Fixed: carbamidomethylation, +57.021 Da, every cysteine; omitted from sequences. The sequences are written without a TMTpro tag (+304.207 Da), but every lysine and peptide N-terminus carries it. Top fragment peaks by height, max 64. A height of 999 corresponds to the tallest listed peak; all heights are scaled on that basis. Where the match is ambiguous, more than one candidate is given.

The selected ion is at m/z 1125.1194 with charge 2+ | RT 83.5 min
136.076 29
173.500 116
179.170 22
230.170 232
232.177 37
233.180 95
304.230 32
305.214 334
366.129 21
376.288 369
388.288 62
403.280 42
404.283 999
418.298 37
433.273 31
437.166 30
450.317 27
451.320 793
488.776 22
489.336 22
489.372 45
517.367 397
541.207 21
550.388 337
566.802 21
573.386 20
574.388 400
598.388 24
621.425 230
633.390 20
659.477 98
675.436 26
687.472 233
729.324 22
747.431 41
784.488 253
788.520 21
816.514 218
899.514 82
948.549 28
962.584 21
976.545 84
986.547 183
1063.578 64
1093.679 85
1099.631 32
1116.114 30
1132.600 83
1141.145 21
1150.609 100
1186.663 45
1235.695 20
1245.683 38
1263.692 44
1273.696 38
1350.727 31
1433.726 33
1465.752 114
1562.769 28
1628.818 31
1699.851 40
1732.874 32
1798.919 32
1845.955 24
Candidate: VIGIECSSISDYAVK
Chance of being right: 99%
Modifications: only the fixed ones
Elemental formula: C87[13C]14H167N19[15N]4O31S
Precursor error: -1.2 ppm
Explained intensity: 85%
Bond coverage: 14 of 14
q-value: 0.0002
Neutral mass: 2248.224 Da
Stretches of unproven order: none
Fragment matches: b1 (404.283) | y1 (451.320) | b3 (574.388) | b2 (517.367) | a1 (376.288) | y2 (550.388) | cleaved tag (305.214) | y4 (784.488) | b4 (687.472) | y3 (621.425) | b5 (816.514) | y6 (986.547) | b11 (1465.752) | b8 (1150.609) | a4 (659.477) | b6 (976.545) | b8-H2O (1132.600) | y5 (899.514) | b7 (1063.578) | y8 (1186.663) | a2 (489.372) | b9 (1263.692) | b13 (1699.851) | b9-H2O (1245.683) | y9 (1273.696) | y10 (1433.726) | y7 (1099.631) | b14 (1798.919) | y13 (1732.874) | b10 (1350.727) | b12 (1628.818) | p-H2O++ (1116.114) | int SDYA (437.166) | immonium Y (136.076) | y11 (1562.769) | a6 (948.549) | y14 (1845.955) | int SDY (366.129) | a5 (788.520) | a9 (1235.695)

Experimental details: Sample from Rattus norvegicus. Sample details: material: whole brain. The protein sample was treated with trypsin for digestion. Instrument used: Orbitrap Fusion. Fragmentation used: HCD.